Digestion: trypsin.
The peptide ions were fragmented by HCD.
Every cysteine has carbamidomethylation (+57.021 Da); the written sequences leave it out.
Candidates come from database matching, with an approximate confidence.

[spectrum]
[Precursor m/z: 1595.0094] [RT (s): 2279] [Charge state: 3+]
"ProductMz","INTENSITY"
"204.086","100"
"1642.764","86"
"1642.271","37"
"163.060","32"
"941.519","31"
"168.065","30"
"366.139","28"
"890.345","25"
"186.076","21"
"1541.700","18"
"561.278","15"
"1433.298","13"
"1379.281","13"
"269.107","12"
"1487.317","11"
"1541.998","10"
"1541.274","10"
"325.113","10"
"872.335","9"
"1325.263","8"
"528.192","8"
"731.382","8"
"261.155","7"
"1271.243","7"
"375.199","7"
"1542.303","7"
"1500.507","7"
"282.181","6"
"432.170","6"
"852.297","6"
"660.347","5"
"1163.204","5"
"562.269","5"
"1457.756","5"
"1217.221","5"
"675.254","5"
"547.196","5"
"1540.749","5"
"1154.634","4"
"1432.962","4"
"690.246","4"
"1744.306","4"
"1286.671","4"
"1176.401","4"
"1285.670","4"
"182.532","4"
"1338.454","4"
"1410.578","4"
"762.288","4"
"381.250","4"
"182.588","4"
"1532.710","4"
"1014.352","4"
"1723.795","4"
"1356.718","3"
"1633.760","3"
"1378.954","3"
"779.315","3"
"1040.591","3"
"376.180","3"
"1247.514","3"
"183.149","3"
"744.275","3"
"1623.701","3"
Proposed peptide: unassigned